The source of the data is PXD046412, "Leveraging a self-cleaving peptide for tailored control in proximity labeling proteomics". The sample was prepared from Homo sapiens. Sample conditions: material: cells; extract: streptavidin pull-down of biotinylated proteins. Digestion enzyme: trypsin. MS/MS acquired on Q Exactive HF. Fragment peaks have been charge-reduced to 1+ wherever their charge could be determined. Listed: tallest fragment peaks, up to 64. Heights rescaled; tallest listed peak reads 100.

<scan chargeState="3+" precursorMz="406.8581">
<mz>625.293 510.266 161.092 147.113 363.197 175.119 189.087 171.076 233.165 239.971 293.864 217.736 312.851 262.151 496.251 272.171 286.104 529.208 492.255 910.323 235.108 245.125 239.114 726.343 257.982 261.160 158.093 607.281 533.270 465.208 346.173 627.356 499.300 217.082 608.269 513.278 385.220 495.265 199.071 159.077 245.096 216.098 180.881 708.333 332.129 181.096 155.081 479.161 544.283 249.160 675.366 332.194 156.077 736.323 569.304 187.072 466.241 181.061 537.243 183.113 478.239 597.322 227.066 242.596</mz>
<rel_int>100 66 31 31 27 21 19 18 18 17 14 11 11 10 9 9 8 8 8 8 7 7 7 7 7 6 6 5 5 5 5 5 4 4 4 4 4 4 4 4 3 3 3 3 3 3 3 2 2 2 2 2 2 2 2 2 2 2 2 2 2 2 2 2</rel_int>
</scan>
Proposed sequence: M[+15.9949]PSM[+15.9949]NIQTHK
Est. probability: 90%
Modified residues: oxidation on M1 and oxidation on M4
Formula: C49H83N15O17S2
Calculated monoisotopic mass: 1217.5533 Da
Bond coverage: 6 of 9
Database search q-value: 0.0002
Protein: Neuroblast differentiation-associated protein AHNAK (AHNAK, Q09666)
Protein positions: 1569-1578
Protein's organism: Homo sapiens
Peak labels: y1 at 147.11; y3 at 385.22; y4 at 513.28; b2 at 245.10; b3 at 332.13; b4 at 479.16; y4-H2O at 495.27; y4-NH3 at 496.25; b2-CH4SO at 181.10; b5-CH4SO at 529.21